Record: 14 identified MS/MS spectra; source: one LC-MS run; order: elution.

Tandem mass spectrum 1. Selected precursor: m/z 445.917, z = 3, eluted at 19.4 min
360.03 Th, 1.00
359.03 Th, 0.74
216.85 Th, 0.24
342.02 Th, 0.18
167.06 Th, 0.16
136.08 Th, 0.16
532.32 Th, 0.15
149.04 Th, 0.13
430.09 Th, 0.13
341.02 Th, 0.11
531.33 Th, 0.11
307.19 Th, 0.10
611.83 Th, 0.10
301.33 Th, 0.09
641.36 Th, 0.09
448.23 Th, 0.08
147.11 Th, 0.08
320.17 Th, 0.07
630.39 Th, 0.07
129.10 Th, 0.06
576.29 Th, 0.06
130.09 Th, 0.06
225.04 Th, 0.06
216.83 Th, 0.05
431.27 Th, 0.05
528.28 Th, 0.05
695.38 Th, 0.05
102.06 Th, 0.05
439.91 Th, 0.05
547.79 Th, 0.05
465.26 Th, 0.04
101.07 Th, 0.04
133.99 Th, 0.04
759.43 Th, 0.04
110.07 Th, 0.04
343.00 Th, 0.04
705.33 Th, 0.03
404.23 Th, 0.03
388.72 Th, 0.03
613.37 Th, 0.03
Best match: LERELYTQRK (0.99)
Modified residues: none; Share of listed intensity explained: 21%; Bond coverage: 6 of 9; From protein: Protein LZIC (Lzic, Q8K3C3); Position in protein: 122-131
What each peak is: y1 147.11 | y3 431.27 | y4 532.32 | y5 695.38 | y9++ 611.83 | b4 528.28 | b5 641.36 | y1-H2O 129.10 | y1-NH3 130.09 | a5 613.37 | prec-H2O+++ 439.91 | imm(Q) 101.07 | imm(E) 102.06 | imm(Y) 136.08

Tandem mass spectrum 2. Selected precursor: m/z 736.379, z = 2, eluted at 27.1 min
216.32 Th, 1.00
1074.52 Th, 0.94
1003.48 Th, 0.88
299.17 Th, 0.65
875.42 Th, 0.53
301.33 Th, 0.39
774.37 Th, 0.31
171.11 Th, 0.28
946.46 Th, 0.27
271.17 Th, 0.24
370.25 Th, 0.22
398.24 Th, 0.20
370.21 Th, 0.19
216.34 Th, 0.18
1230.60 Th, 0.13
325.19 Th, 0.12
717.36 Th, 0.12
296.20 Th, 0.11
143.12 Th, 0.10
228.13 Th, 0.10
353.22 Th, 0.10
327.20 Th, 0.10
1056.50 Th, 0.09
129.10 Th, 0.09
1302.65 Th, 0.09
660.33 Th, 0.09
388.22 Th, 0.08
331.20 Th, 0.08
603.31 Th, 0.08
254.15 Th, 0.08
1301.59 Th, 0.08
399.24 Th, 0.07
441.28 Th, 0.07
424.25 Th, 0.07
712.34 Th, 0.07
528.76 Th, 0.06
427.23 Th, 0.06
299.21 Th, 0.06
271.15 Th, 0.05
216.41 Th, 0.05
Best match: VAAGVAGATGGGGGTGPSK (0.99)
Modified residues: none; Share of listed intensity explained: 68%; Bond coverage: 13 of 18; From protein: Chromobox protein homolog 6 (Cbx6, Q9DBY5); Position in protein: 396-414
What each peak is: y3 331.20 | y4 388.22 | y7 603.31 | y8 660.33 | y9 717.36 | y10 774.37 | y11 875.42 | y12 946.46 | y13 1003.48 | y14 1074.52 | y16 1230.60 | b2 171.11 | b4 299.17 | b5 398.24 | y1-H2O 129.10 | y4-H2O 370.21 | y14-H2O 1056.50 | y14-H2O++ 528.76 | a2 143.12 | a4 271.17 | a5 370.25 | internal AGV 228.13

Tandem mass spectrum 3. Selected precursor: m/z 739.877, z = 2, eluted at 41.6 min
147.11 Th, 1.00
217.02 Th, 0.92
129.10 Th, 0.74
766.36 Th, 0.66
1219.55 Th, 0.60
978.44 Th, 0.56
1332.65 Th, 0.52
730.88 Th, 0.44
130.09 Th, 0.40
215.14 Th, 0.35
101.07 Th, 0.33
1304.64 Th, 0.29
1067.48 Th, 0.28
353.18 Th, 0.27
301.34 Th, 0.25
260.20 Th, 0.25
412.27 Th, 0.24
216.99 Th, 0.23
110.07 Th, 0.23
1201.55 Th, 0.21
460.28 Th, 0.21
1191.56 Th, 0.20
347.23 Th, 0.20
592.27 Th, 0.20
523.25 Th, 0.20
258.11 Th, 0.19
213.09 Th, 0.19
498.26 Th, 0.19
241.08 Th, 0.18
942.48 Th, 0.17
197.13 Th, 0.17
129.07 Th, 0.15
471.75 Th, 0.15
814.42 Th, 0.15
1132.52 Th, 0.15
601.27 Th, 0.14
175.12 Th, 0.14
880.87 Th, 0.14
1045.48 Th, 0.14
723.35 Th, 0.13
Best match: GVVRPSMSQCSSLK (0.99)
Modified residues: none; Share of listed intensity explained: 56%; Bond coverage: 7 of 13; From protein: IQ motif and SEC7 domain-containing protein 1 (Iqsec1, Q8R0S2); Position in protein: 879-892
What each peak is: y1 147.11 | y2 260.20 | y3 347.23 | y10 1067.48 | b4 412.27 | b8 814.42 | b9 942.48 | b9++ 471.75 | b10 1045.48 | b10++ 523.25 | b11 1132.52 | b12 1219.55 | b13 1332.65 | y1-NH3 130.09 | y12-H2O 1304.64 | b12-H2O 1201.55 | b12-H2O++ 601.27 | a2 129.10 | a12 1191.56 | prec-H2O++ 730.88 | imm(Q) 101.07

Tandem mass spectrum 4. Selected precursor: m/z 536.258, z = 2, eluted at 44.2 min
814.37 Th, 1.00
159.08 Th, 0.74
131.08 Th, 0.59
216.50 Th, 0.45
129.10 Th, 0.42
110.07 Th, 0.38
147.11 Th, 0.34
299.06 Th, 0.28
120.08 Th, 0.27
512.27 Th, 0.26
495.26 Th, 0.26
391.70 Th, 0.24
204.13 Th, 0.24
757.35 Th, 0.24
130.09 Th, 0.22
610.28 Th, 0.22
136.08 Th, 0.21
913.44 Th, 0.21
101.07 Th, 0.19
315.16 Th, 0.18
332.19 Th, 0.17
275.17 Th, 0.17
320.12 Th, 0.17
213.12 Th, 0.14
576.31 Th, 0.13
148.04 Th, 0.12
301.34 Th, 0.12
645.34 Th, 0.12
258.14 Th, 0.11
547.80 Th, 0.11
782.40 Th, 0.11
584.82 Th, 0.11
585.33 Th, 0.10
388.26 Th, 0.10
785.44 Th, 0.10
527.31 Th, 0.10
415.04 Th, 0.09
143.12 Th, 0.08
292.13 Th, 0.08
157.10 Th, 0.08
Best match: SAVGFDYQGK (0.99)
Modified residues: none; Share of listed intensity explained: 64%; Bond coverage: 8 of 9; From protein: Src substrate cortactin (Cttn, Q60598); Position in protein: 172-181
What each peak is: y1 147.11 | y2 204.13 | y3 332.19 | y4 495.26 | y5 610.28 | y6 757.35 | y7 814.37 | y8 913.44 | b2 159.08 | b3 258.14 | b4 315.16 | y1-H2O 129.10 | y1-NH3 130.09 | a2 131.08 | internal VG 157.10 | internal YQ 292.13 | internal GFD 320.12 | imm(Q) 101.07 | imm(F) 120.08 | imm(Y) 136.08

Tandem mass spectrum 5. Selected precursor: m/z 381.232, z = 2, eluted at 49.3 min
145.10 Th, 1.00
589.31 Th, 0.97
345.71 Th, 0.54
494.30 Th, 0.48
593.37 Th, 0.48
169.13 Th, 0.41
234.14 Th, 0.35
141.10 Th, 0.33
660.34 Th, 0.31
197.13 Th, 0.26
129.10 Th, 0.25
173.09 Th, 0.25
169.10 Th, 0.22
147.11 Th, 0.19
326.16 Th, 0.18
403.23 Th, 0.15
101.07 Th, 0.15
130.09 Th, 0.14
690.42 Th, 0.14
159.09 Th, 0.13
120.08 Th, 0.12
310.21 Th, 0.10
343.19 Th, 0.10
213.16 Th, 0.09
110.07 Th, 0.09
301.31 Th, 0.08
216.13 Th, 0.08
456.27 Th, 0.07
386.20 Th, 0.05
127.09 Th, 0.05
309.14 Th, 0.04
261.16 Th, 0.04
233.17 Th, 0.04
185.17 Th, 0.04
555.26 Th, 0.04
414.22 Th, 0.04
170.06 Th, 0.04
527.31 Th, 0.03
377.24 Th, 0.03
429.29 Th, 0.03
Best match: APVLFSK (0.99)
Modified residues: none; Share of listed intensity explained: 42%; Bond coverage: 5 of 6; From protein: NAD(P) transhydrogenase, mitochondrial (Nnt, Q61941); Position in protein: 325-331
What each peak is: y1 147.11 | y2 234.14 | y4 494.30 | y5 593.37 | y6 690.42 | y6++ 345.71 | b2 169.10 | y1-H2O 129.10 | y1-NH3 130.09 | y2-H2O 216.13 | a2 141.10 | internal PVL 310.21 | imm(F) 120.08

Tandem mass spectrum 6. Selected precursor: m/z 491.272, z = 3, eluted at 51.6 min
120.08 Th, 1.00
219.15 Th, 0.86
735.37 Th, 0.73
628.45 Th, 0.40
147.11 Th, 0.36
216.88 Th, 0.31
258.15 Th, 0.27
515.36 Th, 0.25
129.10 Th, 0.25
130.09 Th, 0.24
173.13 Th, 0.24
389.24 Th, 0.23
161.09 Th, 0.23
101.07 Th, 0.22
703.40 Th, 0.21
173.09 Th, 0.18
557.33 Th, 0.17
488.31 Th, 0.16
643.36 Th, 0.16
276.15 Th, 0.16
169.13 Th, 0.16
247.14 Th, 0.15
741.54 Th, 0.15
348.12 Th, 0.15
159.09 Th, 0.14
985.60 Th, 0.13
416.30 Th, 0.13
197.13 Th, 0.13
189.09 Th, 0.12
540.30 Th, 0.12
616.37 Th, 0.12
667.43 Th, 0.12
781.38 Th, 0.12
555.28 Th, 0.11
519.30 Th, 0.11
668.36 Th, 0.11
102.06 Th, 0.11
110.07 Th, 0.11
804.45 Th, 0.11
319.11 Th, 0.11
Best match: IPVTEQTSQVIEK (0.99)
Modified residues: none; Share of listed intensity explained: 30%; Bond coverage: 8 of 12; From protein: Endoplasmic reticulum junction formation protein lunapark (Lnpk, Q7TQ95); Position in protein: 366-378
What each peak is: y1 147.11 | y2 276.15 | y3 389.24 | y4 488.31 | y5 616.37 | y6 703.40 | y7 804.45 | b5 540.30 | b6 668.36 | y1-H2O 129.10 | y1-NH3 130.09 | y2-H2O 258.15 | internal PVTEQ 555.28 | imm(Q) 101.07 | imm(E) 102.06

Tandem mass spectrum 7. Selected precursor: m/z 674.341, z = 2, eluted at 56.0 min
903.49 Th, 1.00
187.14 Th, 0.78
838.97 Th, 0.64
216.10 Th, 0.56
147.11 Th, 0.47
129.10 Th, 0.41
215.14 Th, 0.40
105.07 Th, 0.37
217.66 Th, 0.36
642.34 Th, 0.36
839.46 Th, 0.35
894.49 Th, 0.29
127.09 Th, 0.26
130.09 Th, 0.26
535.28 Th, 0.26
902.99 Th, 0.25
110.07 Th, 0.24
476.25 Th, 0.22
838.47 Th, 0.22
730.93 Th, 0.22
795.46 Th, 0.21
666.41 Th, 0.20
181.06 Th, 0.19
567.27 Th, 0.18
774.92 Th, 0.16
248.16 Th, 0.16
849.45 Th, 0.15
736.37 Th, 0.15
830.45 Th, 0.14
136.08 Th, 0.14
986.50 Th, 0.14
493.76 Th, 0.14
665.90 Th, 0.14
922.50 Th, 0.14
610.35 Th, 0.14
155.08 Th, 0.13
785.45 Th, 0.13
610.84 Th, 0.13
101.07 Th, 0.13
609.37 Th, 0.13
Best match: TIM[+15.9949]HLM[+15.9949]INNTK (0.99)
Modified residues: oxidation on M3 and oxidation on M6; Share of listed intensity explained: 41%; Bond coverage: 7 of 10
What each peak is: y1 147.11 | y2 248.16 | y4 476.25 | y6 736.37 | y7 849.45 | y8 986.50 | y8++ 493.76 | y9++ 567.27 | b2 215.14 | y1-H2O 129.10 | y1-NH3 130.09 | y7-CH4SO 785.45 | y9-CH4SO++ 535.28 | a2 187.14 | prec-CH4SO++ 642.34 | imm(H) 110.07

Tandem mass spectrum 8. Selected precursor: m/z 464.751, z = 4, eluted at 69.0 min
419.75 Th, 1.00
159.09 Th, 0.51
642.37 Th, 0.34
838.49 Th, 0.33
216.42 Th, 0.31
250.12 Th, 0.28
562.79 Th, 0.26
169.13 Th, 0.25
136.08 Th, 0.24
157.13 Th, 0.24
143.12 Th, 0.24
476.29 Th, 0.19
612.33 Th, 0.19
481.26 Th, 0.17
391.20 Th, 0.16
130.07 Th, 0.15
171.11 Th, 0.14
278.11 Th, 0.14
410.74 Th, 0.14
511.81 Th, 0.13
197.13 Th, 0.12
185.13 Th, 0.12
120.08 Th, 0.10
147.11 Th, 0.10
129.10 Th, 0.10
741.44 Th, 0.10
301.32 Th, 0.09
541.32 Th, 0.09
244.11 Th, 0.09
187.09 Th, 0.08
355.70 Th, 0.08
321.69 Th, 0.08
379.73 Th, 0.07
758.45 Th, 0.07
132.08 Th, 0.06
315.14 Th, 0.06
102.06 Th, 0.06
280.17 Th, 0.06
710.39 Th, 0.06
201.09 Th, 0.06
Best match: NYLAEGWALPVTHTRK (0.99)
Modified residues: none; Share of listed intensity explained: 71%; Bond coverage: 9 of 15; From protein: Trafficking protein particle complex subunit 10 (Trappc10, Q3TLI0); Position in protein: 508-523
What each peak is: y1 147.11 | y4 541.32 | y5 642.37 | y5++ 321.69 | y6 741.44 | y7 838.49 | y7++ 419.75 | y7+++ 280.17 | y8++ 476.29 | y9++ 511.81 | b2 278.11 | b3 391.20 | y1-H2O 129.10 | y7-H2O++ 410.74 | a2 250.12 | internal LA-CO 157.13 | internal PV-CO 169.13 | internal LA 185.13 | internal PV 197.13 | internal AE 201.09 | internal GW 244.11 | internal GWA 315.14 | imm(E) 102.06 | imm(Y) 136.08 | imm(W) 159.09

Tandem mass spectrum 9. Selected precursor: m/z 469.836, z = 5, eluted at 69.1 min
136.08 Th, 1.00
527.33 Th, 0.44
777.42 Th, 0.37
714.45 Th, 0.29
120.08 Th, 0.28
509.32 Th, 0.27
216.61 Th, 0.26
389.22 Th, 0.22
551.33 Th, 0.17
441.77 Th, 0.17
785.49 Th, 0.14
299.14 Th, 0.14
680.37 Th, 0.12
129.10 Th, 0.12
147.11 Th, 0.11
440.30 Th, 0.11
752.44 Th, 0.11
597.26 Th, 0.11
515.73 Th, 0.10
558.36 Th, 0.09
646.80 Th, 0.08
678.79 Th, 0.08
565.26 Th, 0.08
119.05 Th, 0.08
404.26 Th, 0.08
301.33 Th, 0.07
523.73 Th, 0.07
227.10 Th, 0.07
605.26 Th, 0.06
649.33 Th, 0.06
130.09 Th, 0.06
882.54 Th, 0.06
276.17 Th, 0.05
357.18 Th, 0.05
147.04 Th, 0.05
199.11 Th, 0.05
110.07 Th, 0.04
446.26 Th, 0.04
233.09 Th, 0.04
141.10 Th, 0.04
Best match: YYNSDMHRAAFVLPEFTRK (0.90)
Modified residues: none; Share of listed intensity explained: 52%; Bond coverage: 7 of 18; From protein: Spermidine synthase (Srm, Q64674); Position in protein: 278-296
What each peak is: y1 147.11 | y3 404.26 | y4 551.33 | y4++ 276.17 | y5 680.37 | y6 777.42 | y6++ 389.22 | b10++ 605.26 | b11++ 678.79 | y1-H2O 129.10 | y1-NH3 130.09 | a2 299.14 | internal PE-CO 199.11 | internal PE 227.10 | imm(H) 110.07 | imm(F) 120.08 | imm(Y) 136.08

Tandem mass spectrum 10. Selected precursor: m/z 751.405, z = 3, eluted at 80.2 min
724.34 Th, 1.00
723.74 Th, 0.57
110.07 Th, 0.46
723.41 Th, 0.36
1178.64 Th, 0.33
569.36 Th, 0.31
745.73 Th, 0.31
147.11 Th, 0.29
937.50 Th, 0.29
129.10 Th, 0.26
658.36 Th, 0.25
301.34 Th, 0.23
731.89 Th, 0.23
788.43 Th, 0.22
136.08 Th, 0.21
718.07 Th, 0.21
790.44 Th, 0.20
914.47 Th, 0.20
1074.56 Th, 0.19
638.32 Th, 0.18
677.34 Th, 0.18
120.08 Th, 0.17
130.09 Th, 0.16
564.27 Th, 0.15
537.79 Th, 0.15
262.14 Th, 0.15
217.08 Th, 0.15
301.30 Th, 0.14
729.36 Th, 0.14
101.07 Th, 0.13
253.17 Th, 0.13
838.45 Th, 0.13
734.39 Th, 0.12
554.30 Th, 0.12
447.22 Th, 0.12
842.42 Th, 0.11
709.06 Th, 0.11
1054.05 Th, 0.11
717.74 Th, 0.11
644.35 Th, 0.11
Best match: IRWLPQQNAAHFLLSTNDK (0.99)
Modified residues: none; Share of listed intensity explained: 53%; Bond coverage: 9 of 18; From protein: Serine/threonine-protein phosphatase 2A 55 kDa regulatory subunit B delta isoform (Ppp2r2d, Q925E7); Position in protein: 105-123
What each peak is: y1 147.11 | y2 262.14 | y5 564.27 | y6 677.34 | y7 790.44 | y8 937.50 | y9 1074.56 | y9++ 537.79 | y15++ 842.42 | b4 569.36 | b9++ 554.30 | b10 1178.64 | b11++ 658.36 | b12++ 731.89 | b13++ 788.43 | y1-H2O 129.10 | y1-NH3 130.09 | b2-NH3 253.17 | prec-NH3+++ 745.73 | imm(Q) 101.07 | imm(H) 110.07 | imm(F) 120.08

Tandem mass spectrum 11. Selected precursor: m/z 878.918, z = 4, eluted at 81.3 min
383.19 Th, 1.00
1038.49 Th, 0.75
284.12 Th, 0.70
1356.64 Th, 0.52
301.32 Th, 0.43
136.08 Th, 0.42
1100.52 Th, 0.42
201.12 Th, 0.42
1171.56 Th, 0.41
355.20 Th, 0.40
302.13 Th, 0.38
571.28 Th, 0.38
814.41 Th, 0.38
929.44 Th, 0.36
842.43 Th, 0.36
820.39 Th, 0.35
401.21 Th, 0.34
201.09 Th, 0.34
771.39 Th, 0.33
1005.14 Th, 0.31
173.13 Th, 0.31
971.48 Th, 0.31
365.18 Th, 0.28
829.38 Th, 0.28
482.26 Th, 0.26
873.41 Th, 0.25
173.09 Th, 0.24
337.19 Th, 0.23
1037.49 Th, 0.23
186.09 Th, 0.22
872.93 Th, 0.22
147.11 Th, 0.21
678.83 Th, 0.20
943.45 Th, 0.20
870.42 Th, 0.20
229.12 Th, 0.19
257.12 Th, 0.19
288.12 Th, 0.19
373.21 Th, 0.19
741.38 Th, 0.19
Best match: EATVVGQAEEATVDRAEEATVGQAEEATVGHTEK (0.90)
Modified residues: none; Share of listed intensity explained: 65%; Bond coverage: 14 of 33; From protein: A-kinase anchor protein 5 (Akap5, D3YVF0); Position in protein: 425-458
What each peak is: y1 147.11 | y5 571.28 | y7 771.39 | y8 842.43 | y9 971.48 | y10 1100.52 | y11 1171.56 | y13 1356.64 | y13++ 678.83 | y29+++ 1005.14 | b2 201.09 | b3 302.13 | b4 401.21 | b16++ 814.41 | b18++ 943.45 | b3-H2O 284.12 | b4-H2O 383.19 | b5-H2O 482.26 | b17-NH3++ 870.42 | a2 173.09 | a4 373.21 | internal TV-CO 173.13 | internal GQ 186.09 | internal TV 201.12 | internal GQA 257.12

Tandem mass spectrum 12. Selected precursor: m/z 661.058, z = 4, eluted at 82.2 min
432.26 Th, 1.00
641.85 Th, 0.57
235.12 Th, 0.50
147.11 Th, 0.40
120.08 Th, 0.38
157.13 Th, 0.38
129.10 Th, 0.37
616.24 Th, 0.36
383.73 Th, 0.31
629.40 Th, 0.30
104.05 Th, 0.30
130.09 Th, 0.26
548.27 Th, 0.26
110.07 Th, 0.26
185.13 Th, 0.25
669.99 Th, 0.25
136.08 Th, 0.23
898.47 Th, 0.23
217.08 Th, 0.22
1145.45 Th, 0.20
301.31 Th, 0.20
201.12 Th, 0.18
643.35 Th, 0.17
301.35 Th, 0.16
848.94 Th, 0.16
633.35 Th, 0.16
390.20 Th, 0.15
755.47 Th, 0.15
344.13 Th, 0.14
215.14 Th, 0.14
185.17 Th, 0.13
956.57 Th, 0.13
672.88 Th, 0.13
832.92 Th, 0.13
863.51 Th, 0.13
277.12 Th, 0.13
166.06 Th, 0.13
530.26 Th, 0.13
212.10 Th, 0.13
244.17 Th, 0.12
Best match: QTMASDPHSLEEFCSDPHAVAGALK (0.90)
Modified residues: none; Share of listed intensity explained: 61%; Bond coverage: 5 of 24
What each peak is: y1 147.11 | y7 629.40 | y8++ 383.73 | y9 863.51 | y9++ 432.26 | y19+++ 669.99 | y1-H2O 129.10 | y1-NH3 130.09 | b2-H2O 212.10 | b3-NH3 344.13 | b6-H2O 616.24 | internal AL-CO 157.13 | internal AL 185.13 | internal SL 201.12 | internal PH 235.12 | internal EF 277.12 | imm(M) 104.05 | imm(H) 110.07 | imm(F) 120.08

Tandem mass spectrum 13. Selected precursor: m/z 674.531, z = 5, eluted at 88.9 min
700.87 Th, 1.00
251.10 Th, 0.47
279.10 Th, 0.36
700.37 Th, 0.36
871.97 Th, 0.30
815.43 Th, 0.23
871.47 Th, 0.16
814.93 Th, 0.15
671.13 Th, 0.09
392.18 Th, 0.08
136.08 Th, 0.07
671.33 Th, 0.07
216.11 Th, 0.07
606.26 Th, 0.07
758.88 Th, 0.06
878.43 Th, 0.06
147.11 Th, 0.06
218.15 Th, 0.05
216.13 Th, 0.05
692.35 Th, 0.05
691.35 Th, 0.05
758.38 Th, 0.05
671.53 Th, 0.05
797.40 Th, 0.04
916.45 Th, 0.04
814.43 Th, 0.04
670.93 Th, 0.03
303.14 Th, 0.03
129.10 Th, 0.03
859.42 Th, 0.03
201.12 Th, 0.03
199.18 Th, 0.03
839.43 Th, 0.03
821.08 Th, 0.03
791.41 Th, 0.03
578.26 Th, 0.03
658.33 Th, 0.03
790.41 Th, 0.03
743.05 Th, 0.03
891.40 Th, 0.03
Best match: QASHAQLGDAYDQEIRELRATLEM[+15.9949]VNHEK (0.90)
Modified residues: oxidation on M24; Share of listed intensity explained: 26%; Bond coverage: 7 of 28; From protein: Neurofilament medium polypeptide (Nefm, P08553); Position in protein: 138-166
What each peak is: y1 147.11 | y14++ 871.47 | y18+++ 743.05 | y19+++ 797.40 | y20+++ 821.08 | y21+++ 859.42 | y22+++ 878.43 | y1-H2O 129.10 | b6-NH3 606.26 | b6-H2O++ 303.14 | b9-NH3 891.40 | prec-H2O^5 670.93 | prec-NH3^5 671.13 | imm(Y) 136.08 | prec-NH3^5 M+1 671.33 | prec-NH3^5 M+2 671.53 | y14++ M+1 871.97

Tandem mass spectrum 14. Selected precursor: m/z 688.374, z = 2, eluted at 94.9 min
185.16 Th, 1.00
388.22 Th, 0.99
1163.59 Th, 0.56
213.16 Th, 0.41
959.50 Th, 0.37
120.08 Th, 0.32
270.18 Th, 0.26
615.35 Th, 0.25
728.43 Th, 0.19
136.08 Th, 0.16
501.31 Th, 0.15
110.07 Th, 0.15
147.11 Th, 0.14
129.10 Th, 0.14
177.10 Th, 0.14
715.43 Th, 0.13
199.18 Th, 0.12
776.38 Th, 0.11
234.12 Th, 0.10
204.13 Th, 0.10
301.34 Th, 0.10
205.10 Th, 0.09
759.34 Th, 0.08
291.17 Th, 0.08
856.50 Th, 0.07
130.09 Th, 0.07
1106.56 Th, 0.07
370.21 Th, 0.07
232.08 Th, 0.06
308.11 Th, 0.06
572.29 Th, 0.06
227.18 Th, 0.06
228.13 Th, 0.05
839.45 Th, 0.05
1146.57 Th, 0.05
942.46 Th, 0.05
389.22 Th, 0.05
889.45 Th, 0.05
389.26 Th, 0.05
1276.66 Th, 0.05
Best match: VLGFCQLNLPSGK (0.99)
Modified residues: none; Share of listed intensity explained: 81%; Bond coverage: 11 of 12; From protein: Sodium/potassium-transporting ATPase subunit alpha-2 (Atp1a2, Q6PIE5); Position in protein: 549-561
What each peak is: y1 147.11 | y2 204.13 | y3 291.17 | y4 388.22 | y5 501.31 | y6 615.35 | y7 728.43 | y8 856.50 | y9 959.50 | y10 1106.56 | y11 1163.59 | b2 213.16 | b3 270.18 | y1-H2O 129.10 | y1-NH3 130.09 | y4-H2O 370.21 | y11-NH3 1146.57 | a2 185.16 | internal GF-CO 177.10 | internal GF 205.10 | internal LN 228.13 | internal CQ 232.08 | internal GFC 308.11 | imm(F) 120.08

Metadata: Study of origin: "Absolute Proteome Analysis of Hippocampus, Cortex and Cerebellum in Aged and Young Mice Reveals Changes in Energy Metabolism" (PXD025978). The sample was obtained from Mus musculus. Sample details: strain: C57BL/10J; extract: SDS lysate, MED FASP LysC and trypsin digest. Digestion of the proteins employed trypsin. Precursors were fragmented using HCD; instrument: Q Exactive HF.